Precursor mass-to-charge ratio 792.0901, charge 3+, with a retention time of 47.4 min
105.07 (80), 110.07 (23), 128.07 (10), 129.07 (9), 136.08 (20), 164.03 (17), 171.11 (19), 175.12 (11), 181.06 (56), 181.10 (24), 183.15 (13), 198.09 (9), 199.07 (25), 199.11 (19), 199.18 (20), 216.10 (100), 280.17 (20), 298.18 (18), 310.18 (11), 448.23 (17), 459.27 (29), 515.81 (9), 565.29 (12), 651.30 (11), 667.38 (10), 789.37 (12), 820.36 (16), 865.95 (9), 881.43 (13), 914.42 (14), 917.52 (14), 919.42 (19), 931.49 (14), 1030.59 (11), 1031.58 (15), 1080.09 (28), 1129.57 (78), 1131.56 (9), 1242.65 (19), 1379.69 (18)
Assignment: SQPTVLQQIHLPIVEQDIC(+57.02)R
Confidence: firm, 99%
Next best: -
Intensity explained: 59%
Bond coverage: 10 of 19
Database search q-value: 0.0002
Ions assigned:
* 110.07 = imm. H
* 171.11 = int. PT-CO
* 175.12 = y1
* 181.10 = int. PT-H2O
* 198.09 = b2-H2O
* 199.07 = b2-NH3
* 199.11 = int. PT
* 216.10 = b2
* 280.17 = int. PTV-H2O
* 298.18 = int. PTV
* 448.23 = y3
* 565.29 = y9++
* 667.38 = int. PTVLQQ
* 820.36 = y6
* 865.95 = y14-H2O++
* 919.42 = y7
* 931.49 = y15++
* 1031.58 = y17++
* 1080.09 = y18++
* 1129.57 = y9
* 1242.65 = y10
* 1379.69 = y11

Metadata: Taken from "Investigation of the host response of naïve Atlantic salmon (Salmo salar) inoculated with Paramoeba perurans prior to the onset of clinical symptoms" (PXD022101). The sample derives from Salmo salar. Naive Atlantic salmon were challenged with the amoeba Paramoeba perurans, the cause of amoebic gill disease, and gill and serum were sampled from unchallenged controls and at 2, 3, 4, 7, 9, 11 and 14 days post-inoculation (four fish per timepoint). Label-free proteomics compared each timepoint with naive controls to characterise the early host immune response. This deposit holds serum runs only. The protease here was trypsin. Instrument: Q Exactive (fragmentation by HCD).